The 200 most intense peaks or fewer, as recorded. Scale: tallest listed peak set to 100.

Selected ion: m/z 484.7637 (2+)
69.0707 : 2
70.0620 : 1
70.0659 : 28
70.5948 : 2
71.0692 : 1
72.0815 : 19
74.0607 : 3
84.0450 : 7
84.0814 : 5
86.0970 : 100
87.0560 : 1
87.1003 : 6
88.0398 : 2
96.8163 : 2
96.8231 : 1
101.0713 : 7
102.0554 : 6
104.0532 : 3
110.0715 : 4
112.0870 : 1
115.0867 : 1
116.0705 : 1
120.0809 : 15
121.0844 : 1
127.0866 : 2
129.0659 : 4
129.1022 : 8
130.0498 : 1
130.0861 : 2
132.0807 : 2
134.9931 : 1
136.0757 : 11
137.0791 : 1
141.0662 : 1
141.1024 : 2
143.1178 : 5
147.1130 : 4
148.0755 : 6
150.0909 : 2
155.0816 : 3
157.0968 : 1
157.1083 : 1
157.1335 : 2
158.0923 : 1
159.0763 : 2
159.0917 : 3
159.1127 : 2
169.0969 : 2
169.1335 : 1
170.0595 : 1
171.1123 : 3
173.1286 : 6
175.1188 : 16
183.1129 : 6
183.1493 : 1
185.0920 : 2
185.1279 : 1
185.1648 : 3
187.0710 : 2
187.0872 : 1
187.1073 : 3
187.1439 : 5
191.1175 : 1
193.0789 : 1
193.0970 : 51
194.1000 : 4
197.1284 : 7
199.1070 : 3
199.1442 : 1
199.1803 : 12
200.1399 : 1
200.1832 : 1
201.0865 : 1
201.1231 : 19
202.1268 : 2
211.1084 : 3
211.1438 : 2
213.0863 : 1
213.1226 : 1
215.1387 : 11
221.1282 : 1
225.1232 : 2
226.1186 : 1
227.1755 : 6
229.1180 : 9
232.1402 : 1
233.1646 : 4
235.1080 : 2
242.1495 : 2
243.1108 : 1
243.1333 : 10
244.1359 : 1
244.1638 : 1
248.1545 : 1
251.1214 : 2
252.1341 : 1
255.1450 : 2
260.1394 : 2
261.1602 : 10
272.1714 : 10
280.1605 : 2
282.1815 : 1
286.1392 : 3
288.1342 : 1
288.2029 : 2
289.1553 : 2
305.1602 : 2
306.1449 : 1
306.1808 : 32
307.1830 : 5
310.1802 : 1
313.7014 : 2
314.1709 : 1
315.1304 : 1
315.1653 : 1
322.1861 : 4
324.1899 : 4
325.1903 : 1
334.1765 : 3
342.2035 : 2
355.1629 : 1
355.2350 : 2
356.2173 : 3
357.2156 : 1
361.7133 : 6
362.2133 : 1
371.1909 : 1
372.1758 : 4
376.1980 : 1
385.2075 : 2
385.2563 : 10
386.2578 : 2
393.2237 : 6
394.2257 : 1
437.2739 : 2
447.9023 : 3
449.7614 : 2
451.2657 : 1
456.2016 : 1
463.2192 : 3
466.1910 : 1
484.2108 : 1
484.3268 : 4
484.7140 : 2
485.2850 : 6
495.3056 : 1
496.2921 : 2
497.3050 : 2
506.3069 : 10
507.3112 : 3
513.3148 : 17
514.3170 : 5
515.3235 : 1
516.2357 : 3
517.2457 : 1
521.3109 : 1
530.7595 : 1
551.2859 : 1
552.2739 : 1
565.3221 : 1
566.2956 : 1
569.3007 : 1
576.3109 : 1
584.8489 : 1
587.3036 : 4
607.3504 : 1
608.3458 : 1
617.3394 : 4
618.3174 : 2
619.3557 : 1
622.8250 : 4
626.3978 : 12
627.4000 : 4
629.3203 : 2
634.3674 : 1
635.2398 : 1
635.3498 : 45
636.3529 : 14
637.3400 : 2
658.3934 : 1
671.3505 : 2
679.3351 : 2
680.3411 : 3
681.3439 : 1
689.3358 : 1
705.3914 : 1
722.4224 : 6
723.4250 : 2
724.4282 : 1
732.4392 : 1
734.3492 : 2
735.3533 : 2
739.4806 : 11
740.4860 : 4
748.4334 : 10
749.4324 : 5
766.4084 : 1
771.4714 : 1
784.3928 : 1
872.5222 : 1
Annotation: 175.1188 y1, 322.1861 y2, 393.2237 y3, 506.3069 y4, 635.3498 y5, 748.4334 y6, 334.1765 b2, 463.2192 b3, 157.1083 y1-18, 158.0923 y1-17, 305.1602 y2-17, 376.1980 y3-17, 617.3394 y5-18, 618.3174 y5-17, 193.0970 a1, 306.1808 a2, 157.1335 int(LA-28), 185.1279 int(LA), 215.1387 int(IE-28), 225.1232 int(IE-18), 243.1333 int(IE), 314.1709 int(ELA), 356.2173 int(IEL), 84.0450 immonium E-18, 86.0970 immonium L/I, 102.0554 immonium E, 112.0870 immonium R-17, 120.0809 immonium F, 136.0757 immonium Y, 87.1003 immonium L/I iso1, 121.0844 immonium F iso1, 137.0791 immonium Y iso1, 194.1000 a1 iso1, 244.1359 int(IE) iso1, 307.1830 a2 iso1, 394.2257 y3 iso1, 507.3112 y4 iso1, 636.3529 y5 iso1, 749.4324 y6 iso1
Candidate: (cam)-YIELAFR
Certainty: fairly high, 85%
Monoisotopic mass: 967.5127 Da
Mass error: +0.1 ppm
Bonds covered: 6 of 6
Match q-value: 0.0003
Observed mass: 967.513 Da
Order taken from the database: none

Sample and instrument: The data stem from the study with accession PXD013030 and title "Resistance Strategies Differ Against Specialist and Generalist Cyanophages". Sample details: organism: Synechococcus; treatment: cyanophage infection. The digest was prepared with trypsin. Spectra were recorded on Q Exactive using HCD fragmentation.